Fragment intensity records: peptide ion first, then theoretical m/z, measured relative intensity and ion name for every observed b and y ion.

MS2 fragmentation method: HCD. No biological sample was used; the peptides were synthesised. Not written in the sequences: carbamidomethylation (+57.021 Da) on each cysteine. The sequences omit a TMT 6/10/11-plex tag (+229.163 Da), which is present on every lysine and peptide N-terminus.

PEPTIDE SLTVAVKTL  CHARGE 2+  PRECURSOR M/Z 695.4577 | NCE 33
picco 317.202: 46 (b1)
picco 430.286: 40 (b2)
picco 531.334: 43 (b3)
picco 579.387: 100 (b7^2+)
picco 590.407: 40 (y3)
picco 629.910: 66 (b8^2+)
picco 630.402: 74 (b4)
picco 689.476: 29 (y4)
picco 701.440: 40 (b5)
picco 760.513: 47 (y5)
picco 800.508: 27 (b6)
picco 859.581: 21 (y6)
picco 960.629: 31 (y7)
picco 1073.713: 18 (y8)

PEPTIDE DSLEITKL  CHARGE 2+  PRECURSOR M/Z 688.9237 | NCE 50
picco 345.197: 100 (b1)
picco 432.229: 99 (b2)
picco 489.360: 17 (y2)
picco 545.313: 52 (b3)
picco 590.407: 20 (y3)
picco 674.356: 98 (b4)
picco 703.492: 6 (y4)
picco 787.440: 12 (b5)
picco 832.534: 3 (y5)
picco 888.488: 3 (b6)
picco 1032.650: 2 (y7)

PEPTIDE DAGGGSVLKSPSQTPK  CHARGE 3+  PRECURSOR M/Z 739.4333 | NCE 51
picco 345.197: 100 (b1)
picco 376.276: 40 (y1)
picco 416.234: 26 (b2)
picco 473.256: 18 (b3)
picco 473.328: 85 (y2)
picco 530.277: 19 (b4)
picco 574.376: 7 (y3)
picco 587.299: 38 (b5)
picco 622.374: 6 (b9^2+)
picco 665.890: 2 (b10^2+)
picco 674.331: 83 (b6)
picco 773.399: 31 (b7)
picco 789.467: 2 (y5)
picco 886.483: 16 (b8)
picco 973.552: 1 (y7)

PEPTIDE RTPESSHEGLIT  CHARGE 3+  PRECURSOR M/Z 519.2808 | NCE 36
picco 120.066: 4 (y1)
picco 233.150: 3 (y2)
picco 357.211: 1 (b4^2+)
picco 444.243: 8 (b6^2+)
picco 512.772: 42 (b7^2+)
picco 577.294: 21 (b8^2+)
picco 605.804: 100 (b9^2+)
picco 662.346: 17 (b10^2+)
picco 713.414: 1 (b4)
picco 887.478: 5 (b6)

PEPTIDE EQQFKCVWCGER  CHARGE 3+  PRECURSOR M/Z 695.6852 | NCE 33
picco 175.119: 100 (y1)
picco 359.213: 50 (b1)
picco 560.332: 50 (b5^2+)
picco 640.347: 75 (b6^2+)
picco 689.881: 100 (b7^2+)
picco 707.293: 25 (y5)
picco 735.863: 25 (y9^2+)
picco 782.921: 50 (b8^2+)
picco 862.936: 25 (b9^2+)
picco 863.921: 50 (y11^2+)
picco 891.447: 25 (b10^2+)
picco 955.968: 100 (b11^2+)

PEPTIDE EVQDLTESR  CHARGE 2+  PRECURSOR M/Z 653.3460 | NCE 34
picco 175.119: 26 (y1)
picco 262.151: 100 (y2)
picco 359.213: 36 (b1)
picco 391.194: 3 (y3)
picco 458.281: 16 (b2)
picco 492.241: 4 (y4)
picco 586.340: 12 (b3)
picco 605.325: 59 (y5)
picco 701.367: 65 (b4)
picco 720.352: 4 (y6)
picco 814.451: 11 (b5)
picco 848.411: 6 (y7)
picco 915.498: 8 (b6)
picco 947.479: 10 (y8)
picco 1044.541: 16 (b7)
picco 1131.573: 4 (b8)

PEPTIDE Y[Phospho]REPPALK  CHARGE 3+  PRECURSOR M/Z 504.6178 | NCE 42
picco 315.154: 59 (b2^2+)
picco 329.228: 18 (y4^2+)
picco 376.276: 100 (y1)
picco 377.755: 20 (y5^2+)
picco 379.675: 40 (b3^2+)
picco 428.202: 23 (b4^2+)
picco 473.200: 21 (b1)
picco 476.728: 9 (b5^2+)
picco 489.360: 69 (y2)
picco 512.247: 22 (b6^2+)
picco 560.397: 55 (y3)
picco 568.789: 8 (b7^2+)
picco 629.301: 10 (b2)
picco 657.450: 77 (y4)
picco 754.502: 44 (y5)
picco 758.344: 11 (b3)
picco 883.545: 3 (y6)

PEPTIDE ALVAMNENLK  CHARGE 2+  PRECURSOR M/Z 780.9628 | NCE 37
picco 301.207: 84 (b1)
picco 376.276: 51 (y1)
picco 414.291: 100 (b2)
picco 489.360: 23 (y2)
picco 513.360: 75 (b3)
picco 584.397: 59 (b4)
picco 603.403: 28 (y3)
picco 715.437: 23 (b5)
picco 732.445: 16 (y4)
picco 829.480: 17 (b6)
picco 846.488: 23 (y5)
picco 958.523: 16 (b7)
picco 977.529: 21 (y6)
picco 1048.566: 36 (y7)
picco 1072.566: 15 (b8)
picco 1147.634: 17 (y8)
picco 1185.650: 7 (b9)
picco 1260.718: 10 (y9)

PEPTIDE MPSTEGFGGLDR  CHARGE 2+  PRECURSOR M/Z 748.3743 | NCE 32
picco 175.119: 49 (y1)
picco 290.146: 2 (y2)
picco 361.211: 100 (b1)
picco 517.273: 3 (y5)
picco 545.295: 2 (b3)
picco 568.273: 6 (y11^2+)
picco 646.343: 5 (b4)
picco 664.341: 3 (y6)
picco 721.363: 22 (y7)
picco 775.386: 14 (b5)
picco 832.407: 8 (b6)
picco 850.405: 6 (y8)
picco 951.453: 8 (y9)
picco 979.476: 7 (b7)
picco 1036.497: 4 (b8)
picco 1038.485: 6 (y10)
picco 1093.519: 9 (b9)
picco 1135.538: 83 (y11)
picco 1206.603: 2 (b10)
picco 1321.630: 11 (b11)